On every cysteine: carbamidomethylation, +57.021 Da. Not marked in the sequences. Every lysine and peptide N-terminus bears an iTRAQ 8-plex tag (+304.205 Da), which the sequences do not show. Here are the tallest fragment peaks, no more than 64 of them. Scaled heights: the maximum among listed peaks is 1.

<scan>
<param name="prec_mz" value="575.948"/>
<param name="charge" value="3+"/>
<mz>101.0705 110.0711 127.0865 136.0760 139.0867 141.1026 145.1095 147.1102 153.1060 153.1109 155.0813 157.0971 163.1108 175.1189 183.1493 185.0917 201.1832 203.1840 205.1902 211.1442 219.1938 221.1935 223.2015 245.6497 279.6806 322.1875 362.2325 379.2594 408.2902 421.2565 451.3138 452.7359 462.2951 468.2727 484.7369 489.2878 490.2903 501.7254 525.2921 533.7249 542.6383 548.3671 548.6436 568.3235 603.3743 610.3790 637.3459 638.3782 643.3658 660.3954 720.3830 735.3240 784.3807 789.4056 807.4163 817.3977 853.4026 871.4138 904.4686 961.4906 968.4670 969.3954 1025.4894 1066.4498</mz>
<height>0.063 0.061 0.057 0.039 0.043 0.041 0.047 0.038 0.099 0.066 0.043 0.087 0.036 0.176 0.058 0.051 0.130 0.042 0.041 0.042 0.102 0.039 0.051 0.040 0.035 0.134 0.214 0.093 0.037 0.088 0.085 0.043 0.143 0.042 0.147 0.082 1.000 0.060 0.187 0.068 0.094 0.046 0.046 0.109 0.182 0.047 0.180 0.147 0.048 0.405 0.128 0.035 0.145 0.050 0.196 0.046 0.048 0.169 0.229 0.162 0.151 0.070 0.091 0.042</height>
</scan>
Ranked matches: {"GQLGPSM(+15.99)S(+79.97)FVFR": 0.99}
Molecular formula: C67[13C]7H117N19[15N]O23PS
Bonds covered: 10 of 11
Observed mass: 1724.822 Da
Interpreted peaks: y_1 175.1189, y_2 322.1875, y_3 421.2565, y_4 568.3235, y_5 735.3240, y_7 969.3954, y_8 1066.4498, y_8 2+ 533.7249, b_1 362.2325, b_2 490.2903, b_3 603.3743, b_4 660.3954, y_5-H3PO4 637.3459, y_6-H3PO4 784.3807, y_7-H3PO4 871.4138, y_8-H3PO4 968.4670, y_8-H3PO4 2+ 484.7369, y_8-CH4SO 2+ 501.7254, y_9-H3PO4 1025.4894, b_4-NH3 643.3658, a_2 462.2951, int(GP-CO) 127.0865, int(GP) 155.0813, int(PS-CO) 157.0971, int(PS) 185.0917, Q immonium 101.0705

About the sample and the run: Derived from Phaeodactylum tricornutum. Sample conditions: material: cells; fraction: fraction 2. Mass spectrometer: LTQ Orbitrap Velos.